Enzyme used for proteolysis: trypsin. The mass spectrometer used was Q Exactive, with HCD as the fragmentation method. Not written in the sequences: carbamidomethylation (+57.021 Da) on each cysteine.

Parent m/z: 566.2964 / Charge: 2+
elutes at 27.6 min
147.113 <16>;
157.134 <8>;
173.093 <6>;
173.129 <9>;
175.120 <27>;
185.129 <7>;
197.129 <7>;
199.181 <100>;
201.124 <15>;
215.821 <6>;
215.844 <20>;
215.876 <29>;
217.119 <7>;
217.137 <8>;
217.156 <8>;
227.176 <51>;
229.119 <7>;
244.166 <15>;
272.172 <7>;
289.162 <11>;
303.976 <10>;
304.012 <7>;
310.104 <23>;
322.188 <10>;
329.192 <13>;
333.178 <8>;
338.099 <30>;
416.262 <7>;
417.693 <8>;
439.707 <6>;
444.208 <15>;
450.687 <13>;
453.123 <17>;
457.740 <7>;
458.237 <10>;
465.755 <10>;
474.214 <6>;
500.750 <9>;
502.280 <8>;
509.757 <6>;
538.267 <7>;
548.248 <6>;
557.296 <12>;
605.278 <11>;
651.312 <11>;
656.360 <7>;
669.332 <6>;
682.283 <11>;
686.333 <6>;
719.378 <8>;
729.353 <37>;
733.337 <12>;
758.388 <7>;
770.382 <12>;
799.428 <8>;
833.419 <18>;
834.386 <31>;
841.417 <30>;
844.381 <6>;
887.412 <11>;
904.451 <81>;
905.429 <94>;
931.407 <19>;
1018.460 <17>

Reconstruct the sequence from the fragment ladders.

The precursor at m/z 566.2964 with charge 2+ has a neutral mass of 1130.578 Da.

y ladder from the C-terminus, baseline water + proton = 19.018:
y1 175.120: +156.102 = R
y2 272.172: +97.052 = P
y3 329.192: +57.020 = G
y4 458.237: +129.045 = E
y5 605.278: +147.041 = M(+15.99)
y6 733.337: +128.059 = Q
y7 834.386: +101.049 = T
y8 905.429: +71.043 = A
From the last y ion up to MH+: 226.16 = maybe L/I + L/I

From these steps alone: (226.16 Da)ATQM(+15.99)EGPR.

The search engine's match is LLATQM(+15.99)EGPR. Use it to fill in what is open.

LL accounts for the 226.16 gap (calc. 226.168).
Its calculated mass is 1130.575 Da, and the precursor gives 1130.578.

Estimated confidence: 0.99
Annotation:
a_2	199.181
y_8	905.429
b_2	227.176
y_7	834.386
y_8-CH4SO	841.417
y_1	175.120
y_8-H2O++	444.208
y_3	329.192
y_7-CH4SO	770.382
y_6	733.337
precursor-H2O++	557.296
y_5	605.278
y_8-H2O	887.412
y_4	458.237
y_9-H2O++	500.750
y_7++	417.693
y_2	272.172
y_9++	509.757
y_6-CH4SO	669.332